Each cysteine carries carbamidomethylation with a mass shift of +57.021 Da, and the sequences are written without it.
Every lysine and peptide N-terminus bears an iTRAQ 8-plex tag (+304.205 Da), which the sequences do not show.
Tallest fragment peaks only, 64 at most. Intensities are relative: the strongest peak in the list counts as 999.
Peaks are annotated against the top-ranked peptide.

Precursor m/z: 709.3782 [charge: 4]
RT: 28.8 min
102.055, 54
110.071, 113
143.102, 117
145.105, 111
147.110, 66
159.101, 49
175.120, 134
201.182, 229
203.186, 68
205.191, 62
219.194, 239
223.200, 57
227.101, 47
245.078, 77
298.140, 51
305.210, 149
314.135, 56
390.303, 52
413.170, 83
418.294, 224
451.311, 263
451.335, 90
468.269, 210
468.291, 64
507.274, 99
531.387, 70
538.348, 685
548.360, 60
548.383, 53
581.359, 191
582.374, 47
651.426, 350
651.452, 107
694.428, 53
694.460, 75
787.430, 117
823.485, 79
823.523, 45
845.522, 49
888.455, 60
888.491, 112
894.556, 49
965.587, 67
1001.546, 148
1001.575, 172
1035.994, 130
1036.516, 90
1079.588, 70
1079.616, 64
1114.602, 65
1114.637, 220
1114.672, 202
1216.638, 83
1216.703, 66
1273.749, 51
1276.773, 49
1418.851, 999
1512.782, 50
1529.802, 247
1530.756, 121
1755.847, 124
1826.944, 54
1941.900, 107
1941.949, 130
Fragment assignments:
mz,ion
451.311,y(1) +K
538.348,y(2) +S
651.426,y(3) +L
468.269,b(1) +Y
581.359,b(2) +I
823.485,b(4) +IE
1079.616,b(7) +AAN
1529.802,b(11)
1826.944,b(14) +PEA
1941.949,b(15) +D
1035.994,b(16)(2+) +E
1512.782,b(11)-NH3
298.140,internal PEA
314.135,internal PTD
102.055,Imm-E
110.071,Imm-H
305.210,cleaved tag
Interpretation: YIIEAANHPTDPEADEILSK
Estimated probability: 99%
Mods: only the fixed ones | Calculated mass: 2833.4959 Da | Mass error: -4.3 ppm | Bonds covered: 11 of 19 | Taxon: Arachis hypogaea | Observed mass: 2833.484 Da | Order not fixed by the main ion series: I3-E4, A5-N7, H8-D11, P12-A14

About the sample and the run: Origin (species): Arachis hypogaea. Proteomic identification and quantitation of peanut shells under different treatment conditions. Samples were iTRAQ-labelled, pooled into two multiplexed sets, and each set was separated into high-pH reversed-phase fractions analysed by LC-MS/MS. Sample details: run type: fraction series; material: shell; extract: high-pH reversed-phase peptide fraction; itraq channels: mixed treatment conditions. Digested with trypsin. What were the spectra measured on? TripleTOF 5600.